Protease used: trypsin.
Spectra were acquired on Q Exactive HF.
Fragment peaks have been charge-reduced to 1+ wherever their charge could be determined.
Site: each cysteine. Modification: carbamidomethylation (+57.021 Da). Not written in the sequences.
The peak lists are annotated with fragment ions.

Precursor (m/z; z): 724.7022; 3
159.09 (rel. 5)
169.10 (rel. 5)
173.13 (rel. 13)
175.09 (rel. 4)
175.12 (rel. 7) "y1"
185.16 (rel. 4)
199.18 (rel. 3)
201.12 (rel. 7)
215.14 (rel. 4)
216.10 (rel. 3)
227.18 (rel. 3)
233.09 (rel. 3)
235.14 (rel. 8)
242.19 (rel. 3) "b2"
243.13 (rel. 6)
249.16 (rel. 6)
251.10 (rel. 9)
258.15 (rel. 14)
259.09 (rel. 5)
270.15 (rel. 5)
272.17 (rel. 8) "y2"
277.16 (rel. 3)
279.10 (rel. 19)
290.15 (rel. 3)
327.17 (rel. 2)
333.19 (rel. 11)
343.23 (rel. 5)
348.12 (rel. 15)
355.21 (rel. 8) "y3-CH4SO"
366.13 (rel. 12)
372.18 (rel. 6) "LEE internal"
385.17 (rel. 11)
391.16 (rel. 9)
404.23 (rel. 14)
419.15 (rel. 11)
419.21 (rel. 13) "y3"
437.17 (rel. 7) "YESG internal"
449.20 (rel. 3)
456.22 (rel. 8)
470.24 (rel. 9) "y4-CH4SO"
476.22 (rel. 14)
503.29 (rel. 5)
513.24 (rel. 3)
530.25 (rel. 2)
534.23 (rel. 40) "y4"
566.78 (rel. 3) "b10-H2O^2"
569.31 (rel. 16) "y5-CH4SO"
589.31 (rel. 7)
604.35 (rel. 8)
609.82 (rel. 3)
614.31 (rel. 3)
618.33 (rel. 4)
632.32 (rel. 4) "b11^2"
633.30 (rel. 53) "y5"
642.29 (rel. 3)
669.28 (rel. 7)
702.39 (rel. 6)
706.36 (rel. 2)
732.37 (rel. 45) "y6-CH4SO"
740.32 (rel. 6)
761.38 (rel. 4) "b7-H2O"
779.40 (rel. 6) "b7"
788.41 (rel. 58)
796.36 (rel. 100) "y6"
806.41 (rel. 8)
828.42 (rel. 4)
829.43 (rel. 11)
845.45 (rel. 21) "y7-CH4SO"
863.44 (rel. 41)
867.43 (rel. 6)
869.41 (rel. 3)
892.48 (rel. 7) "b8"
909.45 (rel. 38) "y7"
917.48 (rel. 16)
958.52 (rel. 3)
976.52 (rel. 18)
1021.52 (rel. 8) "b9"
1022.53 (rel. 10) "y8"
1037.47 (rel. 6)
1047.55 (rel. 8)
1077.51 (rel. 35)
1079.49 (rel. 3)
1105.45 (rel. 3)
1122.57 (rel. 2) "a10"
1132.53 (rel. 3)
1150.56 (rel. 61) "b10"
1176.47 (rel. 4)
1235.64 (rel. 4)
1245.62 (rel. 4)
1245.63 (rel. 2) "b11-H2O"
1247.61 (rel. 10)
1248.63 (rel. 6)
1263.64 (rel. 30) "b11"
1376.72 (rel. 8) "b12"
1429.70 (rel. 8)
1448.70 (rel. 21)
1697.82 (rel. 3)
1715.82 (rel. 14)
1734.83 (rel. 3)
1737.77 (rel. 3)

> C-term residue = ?
Arginine [R].

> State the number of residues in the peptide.
Length: 18 residues.

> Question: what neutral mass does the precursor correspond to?
It comes to 2171.085 Da, via (m/z − 1.00728) × 3.

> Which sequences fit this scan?
IKYESGTLEELLYVDM[Oxidation]PR - near certain, 99%